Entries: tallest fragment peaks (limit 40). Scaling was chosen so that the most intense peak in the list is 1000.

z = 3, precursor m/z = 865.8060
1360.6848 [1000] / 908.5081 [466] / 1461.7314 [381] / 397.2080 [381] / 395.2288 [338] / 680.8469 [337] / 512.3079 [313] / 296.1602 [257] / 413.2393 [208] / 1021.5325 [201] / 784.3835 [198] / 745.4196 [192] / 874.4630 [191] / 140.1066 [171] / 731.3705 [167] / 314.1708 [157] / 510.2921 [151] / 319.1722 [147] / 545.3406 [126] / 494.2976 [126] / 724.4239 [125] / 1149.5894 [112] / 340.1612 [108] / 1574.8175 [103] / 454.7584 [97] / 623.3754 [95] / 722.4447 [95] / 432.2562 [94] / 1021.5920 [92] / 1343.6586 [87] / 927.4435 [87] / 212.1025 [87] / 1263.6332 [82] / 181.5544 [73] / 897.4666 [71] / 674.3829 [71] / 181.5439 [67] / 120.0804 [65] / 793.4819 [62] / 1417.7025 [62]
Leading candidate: EK[Propionyl]VVPLADIITPNQFEAELLSGR
ID confidence: 0.90
Intensity explained: 88%
Cleavages seen: 18 of 22
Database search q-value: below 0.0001
Residues whose order the peaks leave open: E1-K2, P5-L6, S21-R23
Explained peaks: y12 (1360.6848); b8 (908.5081); y13 (1461.7314); PLAD internal (397.2080); b3-H2O (395.2288); y12^2 (680.8469); b4 (512.3079); b2-H2O (296.1602); b3 (413.2393); y9 (1021.5325); y7 (745.4196); y8 (874.4630); y13^2 (731.3705); b2 (314.1708); PLADI internal (510.2921); y3 (319.1722); y5 (545.3406); b4-H2O (494.2976); y10 (1149.5894); PNQ internal (340.1612); y14 (1574.8175); b8^2 (454.7584); PLADII internal (623.3754); b6 (722.4447); y4 (432.2562); b9 (1021.5920); y12-NH3 (1343.6586); PN internal (212.1025); y11 (1263.6332); y6 (674.3829); immonium F (120.0804); b7 (793.4819)

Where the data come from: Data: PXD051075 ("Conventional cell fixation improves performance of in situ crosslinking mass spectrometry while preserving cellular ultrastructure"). The study covers Escherichia coli and Homo sapiens. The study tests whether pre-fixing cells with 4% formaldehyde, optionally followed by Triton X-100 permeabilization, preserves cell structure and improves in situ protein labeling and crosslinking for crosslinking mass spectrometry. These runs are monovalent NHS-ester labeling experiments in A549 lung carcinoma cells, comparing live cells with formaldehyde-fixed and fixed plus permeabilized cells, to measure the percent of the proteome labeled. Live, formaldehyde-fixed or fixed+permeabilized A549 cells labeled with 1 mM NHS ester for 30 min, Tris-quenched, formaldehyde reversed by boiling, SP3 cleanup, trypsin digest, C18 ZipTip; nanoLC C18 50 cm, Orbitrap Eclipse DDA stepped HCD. Recorded for this sample: strain: A549; material: cells; treatment: no fixation; dose: 1 mM labeling reagent; time: 30 min labeling; medium: Ham's F-12K with 10% FBS. Protease used: trypsin. Instrument: Orbitrap Eclipse (fragmentation by HCD).